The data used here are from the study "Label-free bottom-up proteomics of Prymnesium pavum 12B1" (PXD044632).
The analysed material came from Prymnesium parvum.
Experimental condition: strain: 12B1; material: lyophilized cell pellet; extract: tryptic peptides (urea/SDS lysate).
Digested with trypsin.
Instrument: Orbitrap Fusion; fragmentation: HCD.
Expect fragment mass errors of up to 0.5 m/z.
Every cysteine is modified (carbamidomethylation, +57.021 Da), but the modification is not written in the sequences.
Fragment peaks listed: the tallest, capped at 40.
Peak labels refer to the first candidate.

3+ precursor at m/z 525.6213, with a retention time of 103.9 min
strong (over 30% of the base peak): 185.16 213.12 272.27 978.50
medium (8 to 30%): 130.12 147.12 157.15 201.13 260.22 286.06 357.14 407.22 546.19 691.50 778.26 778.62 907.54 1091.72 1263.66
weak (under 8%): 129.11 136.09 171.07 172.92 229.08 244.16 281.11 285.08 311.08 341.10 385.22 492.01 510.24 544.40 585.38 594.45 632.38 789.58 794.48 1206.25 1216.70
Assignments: 129.11 y1-H2O; 130.12 y1-NH3; 147.12 y1; 185.16 a2; 213.12 b2; 260.22 y2; 407.22 y3; 544.40 y4; 546.19 y9++; 632.38 y11++; 691.50 y5; 778.62 y6; 907.54 y7; 978.50 y8; 1091.72 y9; 1263.66 y11
Best hit: IVVGDLAESFHFIK
P(correct): 99%
PTMs: none
Calculated mass: 1573.8504 Da
Matched intensity: 61%
Bonds covered: 11 of 13
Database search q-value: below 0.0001
Taxon: Prymnesium parvum
Observed mass: 1573.842 Da